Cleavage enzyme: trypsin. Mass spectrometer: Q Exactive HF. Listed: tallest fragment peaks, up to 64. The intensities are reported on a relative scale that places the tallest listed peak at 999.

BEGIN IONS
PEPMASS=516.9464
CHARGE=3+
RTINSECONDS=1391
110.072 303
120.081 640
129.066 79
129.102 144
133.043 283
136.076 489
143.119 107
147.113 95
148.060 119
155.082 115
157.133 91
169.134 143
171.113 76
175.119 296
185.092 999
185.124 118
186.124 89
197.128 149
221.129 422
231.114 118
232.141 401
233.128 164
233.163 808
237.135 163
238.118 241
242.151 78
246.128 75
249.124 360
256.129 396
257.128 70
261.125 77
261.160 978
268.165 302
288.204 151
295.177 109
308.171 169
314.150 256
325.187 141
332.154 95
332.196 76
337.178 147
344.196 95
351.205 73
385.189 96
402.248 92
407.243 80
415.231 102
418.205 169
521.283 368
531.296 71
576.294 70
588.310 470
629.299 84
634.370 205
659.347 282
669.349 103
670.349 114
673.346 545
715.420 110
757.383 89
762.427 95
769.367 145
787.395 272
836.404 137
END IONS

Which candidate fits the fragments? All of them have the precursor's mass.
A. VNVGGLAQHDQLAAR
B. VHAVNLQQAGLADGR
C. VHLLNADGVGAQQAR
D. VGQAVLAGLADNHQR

Option B. Ion matches (b and y): 1 for A, 11 for B, 3 for C and 1 for D.

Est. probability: 99%
Interpreted peaks: 175.12 y1+ | 232.14 y2+ | 418.21 y4+ | 588.31 y6+ | 659.35 y7+ | 237.14 b2+ | 308.17 b3+ | 407.24 b4+ | 521.28 b5+ | 634.37 b6+ | 762.43 b7+ | 242.15 internal AGL | 110.07 immonium H